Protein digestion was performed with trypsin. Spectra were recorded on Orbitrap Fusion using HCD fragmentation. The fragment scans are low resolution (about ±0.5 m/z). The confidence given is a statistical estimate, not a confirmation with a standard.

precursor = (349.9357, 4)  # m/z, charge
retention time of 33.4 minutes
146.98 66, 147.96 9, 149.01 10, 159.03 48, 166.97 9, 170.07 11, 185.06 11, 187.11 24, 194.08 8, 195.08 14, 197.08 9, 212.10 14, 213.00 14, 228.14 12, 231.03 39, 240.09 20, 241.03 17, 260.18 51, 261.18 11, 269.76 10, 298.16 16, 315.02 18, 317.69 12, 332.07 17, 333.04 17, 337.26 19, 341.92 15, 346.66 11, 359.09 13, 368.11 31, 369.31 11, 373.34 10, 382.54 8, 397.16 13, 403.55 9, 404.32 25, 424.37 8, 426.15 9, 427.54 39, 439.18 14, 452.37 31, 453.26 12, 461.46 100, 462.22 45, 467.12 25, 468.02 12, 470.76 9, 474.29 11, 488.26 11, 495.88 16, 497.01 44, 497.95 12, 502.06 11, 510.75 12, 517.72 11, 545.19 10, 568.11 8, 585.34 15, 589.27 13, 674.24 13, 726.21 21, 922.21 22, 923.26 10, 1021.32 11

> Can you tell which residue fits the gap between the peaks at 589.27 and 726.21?
The gap is 136.94, which matches histidine (H), residue mass 137.06.

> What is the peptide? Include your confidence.
VQEWKHDDVLK, 99%

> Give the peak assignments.
y1+	146.98
y2+	260.18
immonium W	159.03
y7++	427.54
y6+	726.21
y9++	585.34
y5+	589.27
y3+	359.09
b2+	228.14
y4+	474.29